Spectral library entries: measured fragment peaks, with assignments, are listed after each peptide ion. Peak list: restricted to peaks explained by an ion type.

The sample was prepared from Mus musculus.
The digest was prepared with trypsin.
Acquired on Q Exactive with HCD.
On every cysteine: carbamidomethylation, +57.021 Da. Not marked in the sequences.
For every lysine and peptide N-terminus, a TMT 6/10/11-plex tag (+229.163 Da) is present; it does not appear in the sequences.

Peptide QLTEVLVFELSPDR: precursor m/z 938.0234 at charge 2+
120.081  15 Imm-F
158.093  10 y_1-NH3
175.119  75 y_1
213.087  11 internal PD
230.170  90 whole tag
277.119  8 internal FE
330.234  45 a_1
358.229  100 b_1
370.172  25 y_3-NH3
387.199  13 y_3
443.318  12 a_2
471.313  34 b_2
474.231  9 y_4
572.361  19 b_3
587.315  31 y_5
673.409  9 a_4
701.403  52 b_4
800.472  47 b_5
863.426  11 y_7
913.556  45 b_6
929.516  9 parent-NH3^2
1012.624  22 b_7
1075.577  9 y_9
1174.646  10 y_10
1404.739  14 y_12
1517.822  11 y_13
1518.826  11 y_13 isotope
Est. probability: 0.99

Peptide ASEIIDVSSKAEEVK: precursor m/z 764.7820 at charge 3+
230.170  100 whole tag
273.213  13 a_1
301.208  17 b_1
376.276  29 y_1
388.239  8 b_2
475.345  17 y_2
489.288  7 a_3
517.283  34 b_3
604.387  10 y_3
630.366  23 b_4
717.933  22 y_9^2
733.430  8 y_4
743.452  11 b_5
804.468  12 y_5
858.478  37 b_6
909.498  8 b_13^2
Est. probability: 0.99

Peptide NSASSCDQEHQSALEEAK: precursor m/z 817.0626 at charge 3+
110.072  100 Imm-H
230.171  64 whole tag
249.099  21 internal EH-H2O
266.125  19 internal HQ
267.109  8 internal EH
344.214  20 b_1
376.276  43 y_1
377.157  7 internal QEH-H2O
395.168  9 internal QEH
431.247  17 b_2
447.314  57 y_2
502.283  25 b_3
558.344  11 y_3-H2O
576.356  39 y_3
589.315  28 b_4
673.286  22 b_10^2
676.348  17 b_5
687.388  8 y_4-H2O
705.399  43 y_4
737.315  20 b_11^2
771.826  13 b_12-H2O^2
807.842  12 b_13-NH3^2
836.379  8 b_6
889.520  24 y_6
951.406  56 b_7
976.551  38 y_7
1079.465  20 b_8
1087.588  14 y_8-NH3
1104.610  9 y_8
1208.507  37 b_9
Est. probability: 0.99